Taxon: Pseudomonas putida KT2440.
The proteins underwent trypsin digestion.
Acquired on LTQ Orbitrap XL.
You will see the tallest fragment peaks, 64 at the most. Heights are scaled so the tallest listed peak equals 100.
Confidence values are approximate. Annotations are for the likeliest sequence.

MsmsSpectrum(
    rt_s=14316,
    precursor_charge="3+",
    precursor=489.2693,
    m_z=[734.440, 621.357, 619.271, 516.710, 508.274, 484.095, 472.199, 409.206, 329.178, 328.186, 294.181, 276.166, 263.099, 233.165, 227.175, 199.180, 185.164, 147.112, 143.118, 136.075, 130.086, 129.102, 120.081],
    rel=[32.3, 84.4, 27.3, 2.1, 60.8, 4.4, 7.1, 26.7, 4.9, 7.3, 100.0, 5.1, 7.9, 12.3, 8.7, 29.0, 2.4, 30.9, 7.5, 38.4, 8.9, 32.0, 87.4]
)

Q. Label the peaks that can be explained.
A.
Imm-F: 120.081
y(1)-H2O: 129.102
y(1)-NH3: 130.086
y(1): 147.112
internal-LL-CO: 199.180
internal-LL: 227.175
a(2): 233.165
y(2): 294.181
internal-LVD: 328.186
y(3): 409.206
y(4): 508.274
b(6): 619.271
y(5): 621.357
y(6): 734.440

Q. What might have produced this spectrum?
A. LFDDAGLLLVDFK
Reliability: 99%
Next best: none close

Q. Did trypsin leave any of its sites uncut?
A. Count: 0.

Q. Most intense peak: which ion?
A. m/z: 294.181 | Ion: y(2) | Description: the last 2 residues (FK), charge 1+

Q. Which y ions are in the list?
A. y1, y2, y3, y4, y5 and y6.